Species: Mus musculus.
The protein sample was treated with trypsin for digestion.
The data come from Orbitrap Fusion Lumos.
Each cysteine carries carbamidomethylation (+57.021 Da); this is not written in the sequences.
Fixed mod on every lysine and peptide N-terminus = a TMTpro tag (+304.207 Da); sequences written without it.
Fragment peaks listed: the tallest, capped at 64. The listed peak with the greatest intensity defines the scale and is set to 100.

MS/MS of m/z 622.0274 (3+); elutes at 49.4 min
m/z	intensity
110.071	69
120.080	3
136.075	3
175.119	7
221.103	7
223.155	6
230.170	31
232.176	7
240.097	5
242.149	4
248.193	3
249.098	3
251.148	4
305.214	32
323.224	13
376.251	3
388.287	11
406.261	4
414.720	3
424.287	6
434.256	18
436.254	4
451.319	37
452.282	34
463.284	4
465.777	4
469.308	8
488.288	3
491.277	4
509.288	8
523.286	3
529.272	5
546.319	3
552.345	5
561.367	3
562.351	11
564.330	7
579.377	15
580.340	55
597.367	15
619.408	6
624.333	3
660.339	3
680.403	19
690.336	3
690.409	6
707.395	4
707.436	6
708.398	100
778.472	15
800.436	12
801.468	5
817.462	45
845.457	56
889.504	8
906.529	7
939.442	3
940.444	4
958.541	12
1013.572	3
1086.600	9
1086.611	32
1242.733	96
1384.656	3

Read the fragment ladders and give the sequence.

From precursor m/z 622.0274 and charge 3+, the neutral mass comes to 1863.060 Da.

y series, reading in from the C-terminus, initial value water plus a proton (19.018):
y1 451.319: +432.301 = K(+304.21)
y2 579.377: +128.058 = Q
y3 707.436: +128.059 = Q
y4 778.472: +71.036 = A
y5 906.529: +128.057 = Q
From the final y ion to the whole peptide (MH+): 957.54 = a stretch that the mass alone does not identify

b ladder, starting at 1.007 for a proton, read from the N-terminus:
b1 452.282: +451.275 = F with the terminal +304.21
b2 580.340: +128.058 = Q
b3 708.398: +128.058 = Q
b4 845.457: +137.059 = H
b5 958.541: +113.084 = L/I
b6 1086.600: +128.059 = Q

The peptide comes out as FQQHIQAQQK, calculated mass 1863.061 Da. The masses do not tell L from I, so that choice is not read from the ladders.

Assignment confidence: 99%
Assignments:
110.071: H immonium
120.080: F immonium
223.155: internal HI-CO
242.149: internal IQ
251.148: internal HI
305.214: intact tag
414.720: b4-NH3++
424.287: a1
451.319: y1
452.282: b1
552.345: a2
561.367: y2-H2O
562.351: y2-NH3
579.377: y2
580.340: b2
680.403: a3
690.409: y3-NH3
707.436: y3
708.398: b3
778.472: y4
817.462: a4
845.457: b4
889.504: y5-NH3
906.529: y5
958.541: b5
1086.600: b6